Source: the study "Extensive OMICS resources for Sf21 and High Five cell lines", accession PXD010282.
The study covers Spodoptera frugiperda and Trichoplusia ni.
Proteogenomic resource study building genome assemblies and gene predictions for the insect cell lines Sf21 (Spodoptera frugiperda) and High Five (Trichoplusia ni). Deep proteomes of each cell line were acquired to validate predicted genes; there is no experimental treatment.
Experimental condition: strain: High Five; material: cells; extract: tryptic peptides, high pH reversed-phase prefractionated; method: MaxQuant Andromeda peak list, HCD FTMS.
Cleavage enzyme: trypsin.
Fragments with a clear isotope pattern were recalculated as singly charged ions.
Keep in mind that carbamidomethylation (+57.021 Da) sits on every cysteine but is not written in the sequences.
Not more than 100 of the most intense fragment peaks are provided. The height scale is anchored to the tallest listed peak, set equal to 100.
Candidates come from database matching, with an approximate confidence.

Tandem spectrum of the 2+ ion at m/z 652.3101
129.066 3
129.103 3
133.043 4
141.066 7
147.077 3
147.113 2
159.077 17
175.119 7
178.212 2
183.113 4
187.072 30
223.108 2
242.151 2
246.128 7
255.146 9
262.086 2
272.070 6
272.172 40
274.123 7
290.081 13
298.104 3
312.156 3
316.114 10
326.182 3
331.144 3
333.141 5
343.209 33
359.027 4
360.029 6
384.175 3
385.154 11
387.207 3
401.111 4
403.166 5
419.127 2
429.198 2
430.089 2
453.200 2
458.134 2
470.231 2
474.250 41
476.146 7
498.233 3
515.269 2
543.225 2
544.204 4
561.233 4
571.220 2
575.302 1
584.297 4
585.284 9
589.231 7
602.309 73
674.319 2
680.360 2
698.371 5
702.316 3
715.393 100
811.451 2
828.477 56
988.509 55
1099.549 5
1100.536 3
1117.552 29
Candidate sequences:
#1 GEECLLQMAPR (confidence 99%)
Modified residues: only the fixed ones; Formula: C53H90N16O18S2; Theoretical neutral mass: 1302.6060 Da; Error: -0.3 ppm; Share of listed intensity explained: 90%; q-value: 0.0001; Order not fixed by the main ion series: G1-E2
Annotation:
715.39,y6+
602.31,y5+
828.48,y7+
988.51,y8+
474.25,y4+
272.17,y2+
343.21,y3+
187.07,b2+
1117.55,y9+
159.08,a2+
290.08,internal EC
385.15,internal ECL-H2O
316.11,b3+
255.15,y2-NH3+
585.28,y5-NH3+
476.15,b4+
175.12,y1+
246.13,internal CL-CO
589.23,b5+
274.12,internal CL
272.07,internal EC-H2O
1099.55,y9-H2O+
403.17,internal ECL
698.37,y6-NH3+
133.04,imm C(cam)
561.23,a5+
401.11,internal EEC-H2O
387.21,internal CLL
702.32,b6+
298.10,b3-H2O+
331.14,internal QMA
326.18,y3-NH3+
262.09,internal EC-CO
811.45,y7-NH3+
674.32,a6+
419.13,internal EEC
458.13,b4-H2O+
242.15,internal LQ
515.27,internal CLLQ
571.22,b5-H2O+